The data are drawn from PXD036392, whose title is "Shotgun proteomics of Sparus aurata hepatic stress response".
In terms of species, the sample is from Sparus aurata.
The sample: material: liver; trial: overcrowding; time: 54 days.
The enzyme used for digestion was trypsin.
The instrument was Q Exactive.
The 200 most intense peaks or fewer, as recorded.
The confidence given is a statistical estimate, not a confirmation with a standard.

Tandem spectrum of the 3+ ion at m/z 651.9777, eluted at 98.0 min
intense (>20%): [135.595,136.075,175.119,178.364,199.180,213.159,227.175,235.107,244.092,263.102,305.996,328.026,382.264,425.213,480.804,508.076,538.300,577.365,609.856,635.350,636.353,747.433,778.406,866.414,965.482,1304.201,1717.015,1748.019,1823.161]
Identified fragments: 635.350 [y5]; 199.180 [a2]; 227.175 [b2]; 636.353 [y5 iso1]; 425.213 [y3]; 175.119 [y1]; 244.092 [GAD internal]; 538.300 [y4]; 136.075 [Y immonium]
Top candidate: LISQEDFGADENPLYSR [probable]
Elemental formula: C85H128N22O31
Calculated mass: 1952.9116 Da
Intensity explained: 41%
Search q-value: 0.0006
Source protein: C-type lectin domain family 4 member M-like (LOC115566269, A0A671U7I0)
Location: 18-34
Taxon: Sparus aurata
Neutral mass: 1952.911 Da